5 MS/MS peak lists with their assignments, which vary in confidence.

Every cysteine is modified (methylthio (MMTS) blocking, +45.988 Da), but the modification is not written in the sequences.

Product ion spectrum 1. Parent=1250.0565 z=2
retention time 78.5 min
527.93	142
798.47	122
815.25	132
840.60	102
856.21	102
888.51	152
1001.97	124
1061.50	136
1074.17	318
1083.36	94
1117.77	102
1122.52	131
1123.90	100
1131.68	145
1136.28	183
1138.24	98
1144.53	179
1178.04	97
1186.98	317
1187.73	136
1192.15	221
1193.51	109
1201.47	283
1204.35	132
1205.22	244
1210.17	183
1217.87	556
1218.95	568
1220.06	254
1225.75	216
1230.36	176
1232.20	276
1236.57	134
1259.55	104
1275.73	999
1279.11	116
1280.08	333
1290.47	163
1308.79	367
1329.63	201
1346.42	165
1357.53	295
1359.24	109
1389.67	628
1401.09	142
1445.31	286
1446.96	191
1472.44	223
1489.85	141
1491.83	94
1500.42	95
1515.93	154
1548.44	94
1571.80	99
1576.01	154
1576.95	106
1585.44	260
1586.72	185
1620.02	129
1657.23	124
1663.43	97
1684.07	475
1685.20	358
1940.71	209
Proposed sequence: AEGSDVANAVLDGADCIM[Oxidation]LSGETAK
Conf.: 60%
Could also be: none of these (prob. 40%)
Neutral mass: 2498.098 Da
Peaks accounted for:
815.25 b9
1357.53 y13
1472.44 y14
1585.44 y15
1940.71 y19

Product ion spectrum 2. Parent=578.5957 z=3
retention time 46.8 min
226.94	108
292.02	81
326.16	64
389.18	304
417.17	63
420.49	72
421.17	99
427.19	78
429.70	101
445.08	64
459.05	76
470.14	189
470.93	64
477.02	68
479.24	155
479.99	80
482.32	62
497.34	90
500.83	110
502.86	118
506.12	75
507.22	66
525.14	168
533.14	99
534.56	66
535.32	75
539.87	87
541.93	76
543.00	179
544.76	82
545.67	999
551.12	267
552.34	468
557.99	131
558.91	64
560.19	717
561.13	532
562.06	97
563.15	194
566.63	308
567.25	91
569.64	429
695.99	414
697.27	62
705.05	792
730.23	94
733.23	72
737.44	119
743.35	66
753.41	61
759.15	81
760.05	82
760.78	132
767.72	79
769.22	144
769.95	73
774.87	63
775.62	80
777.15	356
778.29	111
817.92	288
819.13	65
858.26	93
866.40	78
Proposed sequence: VPEPGCTKVPEPGCTK
Conf.: 99%
Calculated mass: 1732.7657 Da; Organism: Homo sapiens; Neutral mass: 1732.765 Da; Order not fixed by the main ion series: P4-T7, P10-E11, P12-K16
Peaks accounted for:
326.16 b3
389.18 y7 2+
429.70 b8 2+ or y8-H2O 2+
479.24 b9 2+
502.86 y9 2+
533.14 y5-H2O
545.67 y15 3+
551.12 y5
705.05 y13 2+
730.23 b7
769.22 y14 2+
777.15 y7
778.29 y7 13C
817.92 y15 2+
858.26 b8

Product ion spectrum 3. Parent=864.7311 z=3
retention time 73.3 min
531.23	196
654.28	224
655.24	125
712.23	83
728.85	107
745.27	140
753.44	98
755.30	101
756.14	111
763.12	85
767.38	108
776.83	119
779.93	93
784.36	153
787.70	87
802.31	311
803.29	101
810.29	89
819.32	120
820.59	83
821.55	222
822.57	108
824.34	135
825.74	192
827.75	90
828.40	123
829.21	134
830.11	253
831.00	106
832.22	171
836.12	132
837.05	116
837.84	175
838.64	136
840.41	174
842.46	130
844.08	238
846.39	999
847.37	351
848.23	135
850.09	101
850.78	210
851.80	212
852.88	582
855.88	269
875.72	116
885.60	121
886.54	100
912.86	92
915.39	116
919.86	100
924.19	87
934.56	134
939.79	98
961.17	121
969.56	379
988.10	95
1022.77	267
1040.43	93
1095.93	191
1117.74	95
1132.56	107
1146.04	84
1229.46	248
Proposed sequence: AIEIDNKCDFAYETMGTIEVQR
Conf.: 90%
Calculated mass: 2591.1706 Da; Organism: Homo sapiens; Neutral mass: 2591.171 Da; Order not fixed by the main ion series: A1-K7, C8-E13, T14-M15, T17-I18, V20-R22
Peaks accounted for:
531.23 y4
745.27 y6
779.93 b13 2+
784.36 b7
802.31 y7
803.29 y7 13C
1095.93 b19 2+

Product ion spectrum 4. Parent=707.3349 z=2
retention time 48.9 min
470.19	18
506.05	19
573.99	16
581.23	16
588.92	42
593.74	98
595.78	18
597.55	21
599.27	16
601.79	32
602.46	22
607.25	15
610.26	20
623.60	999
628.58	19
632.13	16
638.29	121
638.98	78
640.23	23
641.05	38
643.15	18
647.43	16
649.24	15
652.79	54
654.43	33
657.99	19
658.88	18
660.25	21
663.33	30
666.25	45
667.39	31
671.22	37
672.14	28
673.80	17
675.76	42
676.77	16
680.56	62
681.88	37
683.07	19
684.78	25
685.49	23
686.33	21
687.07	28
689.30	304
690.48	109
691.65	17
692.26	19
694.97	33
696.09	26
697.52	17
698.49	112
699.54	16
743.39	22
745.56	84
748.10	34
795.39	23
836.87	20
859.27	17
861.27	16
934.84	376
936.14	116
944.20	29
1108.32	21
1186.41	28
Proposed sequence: ARLECEINTYR
Conf.: 90%
Calculated mass: 1412.6541 Da; Neutral mass: 1412.655 Da; Order not fixed by the main ion series: A1-R2, L3-E4, I7-R11
Peaks accounted for:
593.74 y9 2+
666.25 y5
698.49 precursor-H2O 2+
748.10 b6
795.39 y6
944.20 y7
1186.41 y9

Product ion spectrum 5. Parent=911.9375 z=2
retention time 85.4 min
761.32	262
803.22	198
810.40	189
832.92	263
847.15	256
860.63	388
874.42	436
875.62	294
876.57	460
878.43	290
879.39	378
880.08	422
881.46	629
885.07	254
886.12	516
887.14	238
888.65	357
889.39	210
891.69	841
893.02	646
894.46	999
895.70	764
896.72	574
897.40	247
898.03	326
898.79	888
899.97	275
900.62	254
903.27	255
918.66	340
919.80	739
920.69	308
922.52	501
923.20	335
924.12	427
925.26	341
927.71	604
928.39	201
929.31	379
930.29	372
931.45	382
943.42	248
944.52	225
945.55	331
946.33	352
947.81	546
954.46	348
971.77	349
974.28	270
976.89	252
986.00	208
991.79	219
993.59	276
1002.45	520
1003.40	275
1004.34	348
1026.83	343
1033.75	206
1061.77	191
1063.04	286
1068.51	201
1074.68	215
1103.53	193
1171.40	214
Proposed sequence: DATLEACAGALQNLTASK
Conf.: 60%
Could also be: none of these (prob. 40%)
Neutral mass: 1821.860 Da
Peaks accounted for:
761.32 y7
803.22 b8-H2O
874.42 y8
875.62 y8 13C
878.43 b9
903.27 precursor-H2O 2+
945.55 y9
1002.45 y10
1003.40 y10 13C

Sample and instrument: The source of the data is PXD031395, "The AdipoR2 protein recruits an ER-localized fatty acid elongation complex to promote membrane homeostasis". Organisms in this study: Caenorhabditis elegans and Homo sapiens. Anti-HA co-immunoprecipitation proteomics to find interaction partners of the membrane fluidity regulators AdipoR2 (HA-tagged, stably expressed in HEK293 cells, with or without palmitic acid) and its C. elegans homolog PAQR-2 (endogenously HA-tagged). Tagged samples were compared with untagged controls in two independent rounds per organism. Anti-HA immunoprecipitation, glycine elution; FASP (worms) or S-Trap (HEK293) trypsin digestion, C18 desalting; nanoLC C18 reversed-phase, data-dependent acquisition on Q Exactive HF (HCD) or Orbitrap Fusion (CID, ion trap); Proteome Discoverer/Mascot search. Conditions of this sample: material: whole worms; extract: anti-HA immunoprecipitate; method: Orbitrap Fusion, CID ion trap. Protease used: trypsin. Method used for fragmentation: CID. The fragment scans are low resolution (about ±0.5 m/z).